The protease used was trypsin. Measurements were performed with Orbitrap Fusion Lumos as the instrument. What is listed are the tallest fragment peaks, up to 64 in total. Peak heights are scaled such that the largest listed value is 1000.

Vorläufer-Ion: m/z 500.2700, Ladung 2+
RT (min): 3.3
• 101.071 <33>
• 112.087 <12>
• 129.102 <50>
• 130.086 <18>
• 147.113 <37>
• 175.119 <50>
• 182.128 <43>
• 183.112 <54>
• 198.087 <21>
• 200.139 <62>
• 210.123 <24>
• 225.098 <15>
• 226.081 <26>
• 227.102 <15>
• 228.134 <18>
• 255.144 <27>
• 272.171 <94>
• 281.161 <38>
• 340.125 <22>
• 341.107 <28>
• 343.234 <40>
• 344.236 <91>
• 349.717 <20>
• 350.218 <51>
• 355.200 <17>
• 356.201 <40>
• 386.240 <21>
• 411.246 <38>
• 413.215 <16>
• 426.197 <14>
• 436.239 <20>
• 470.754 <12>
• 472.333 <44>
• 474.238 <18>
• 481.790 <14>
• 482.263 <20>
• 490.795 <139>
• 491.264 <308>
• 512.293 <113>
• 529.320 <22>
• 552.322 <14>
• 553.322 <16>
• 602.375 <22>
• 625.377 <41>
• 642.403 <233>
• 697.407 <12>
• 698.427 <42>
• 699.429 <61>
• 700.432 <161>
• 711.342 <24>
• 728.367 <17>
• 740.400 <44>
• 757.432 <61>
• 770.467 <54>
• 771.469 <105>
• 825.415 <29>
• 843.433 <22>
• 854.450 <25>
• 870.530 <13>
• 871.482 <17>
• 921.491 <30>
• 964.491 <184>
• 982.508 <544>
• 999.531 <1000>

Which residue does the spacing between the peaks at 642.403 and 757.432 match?
Taking the difference yields 115.029, in agreement with aspartate (D), residue mass 115.027.

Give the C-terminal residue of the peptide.
Arginine (R).

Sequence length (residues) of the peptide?
Its length is 8 residues.

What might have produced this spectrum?
QNDLTRPR (very strong, 99%)

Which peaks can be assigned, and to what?
175.119: y1, 272.171: y2, 529.320: y4, 642.403: y5, 757.432: y6, 871.482: y7, 436.239: y7(2+), 728.367: b6, 825.415: b7, 413.215: b7(2+), 255.144: y2-17, 411.246: y3-17, 512.293: y4-17, 625.377: y5-17, 740.400: y6-17, 854.450: y7-17, 225.098: b2-18, 226.081: b2-17, 340.125: b3-18, 341.107: b3-17, 711.342: b6-17, 101.071: a1, 491.264: precursor-18(2+), 999.531: precursor, 112.087: imm R-17

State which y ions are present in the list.
y1, y2, y4, y5, y6 and y7.

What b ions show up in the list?
b6 and b7.